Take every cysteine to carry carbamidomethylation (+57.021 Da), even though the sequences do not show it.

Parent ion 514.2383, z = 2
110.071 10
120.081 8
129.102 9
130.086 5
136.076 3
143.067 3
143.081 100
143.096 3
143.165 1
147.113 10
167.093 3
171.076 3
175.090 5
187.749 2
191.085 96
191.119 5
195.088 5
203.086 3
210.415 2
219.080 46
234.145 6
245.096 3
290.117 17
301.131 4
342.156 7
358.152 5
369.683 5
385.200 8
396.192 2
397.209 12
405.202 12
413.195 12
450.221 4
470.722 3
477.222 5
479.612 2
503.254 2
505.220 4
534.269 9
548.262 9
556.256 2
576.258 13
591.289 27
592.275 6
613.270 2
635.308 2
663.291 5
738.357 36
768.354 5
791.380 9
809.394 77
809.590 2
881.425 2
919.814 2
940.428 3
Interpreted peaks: imm H 110.071, imm F 120.081, y(1)-H2O 129.102, y(1)-NH3 130.086, imm Y 136.076, y(1) 147.113, GH-CO internal 167.093, MA-CO internal 175.090, a(2) 191.085, GH internal 195.088, MA internal 203.086, b(2) 219.080, y(2) 234.145, b(3) 290.117, HY internal 301.131, FGH internal 342.156, GHY internal 358.152, y(6)(2+) 369.683, y(7)-H2O(2+) 396.192, y(3) 397.209, y(7)(2+) 405.202, AFGH internal 413.195, y(8)(2+) 470.722, FGHY internal 505.220, y(4) 534.269, y(5) 591.289, y(6) 738.357, y(7)-H2O 791.380, y(7) 809.394, y(8) 940.428
Leading candidate: SMAFGHYSK
ID confidence: 99%
Could also be: none close
Bonds covered: 8 of 8; Organism: Ramazzottius varieornatus; Observed mass: 1026.462 Da; Residues whose order the peaks leave open: none

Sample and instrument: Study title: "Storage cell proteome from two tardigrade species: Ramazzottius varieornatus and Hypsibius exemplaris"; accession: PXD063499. Species listed for the study: Ramazzottius varieornatus and Hypsibius exemplaris. Sample conditions: material: storage cells; treatment: starved 48 h. Digestion protease: trypsin. Tandem mass spectra were obtained on Orbitrap Exploris 480 by means of HCD fragmentation.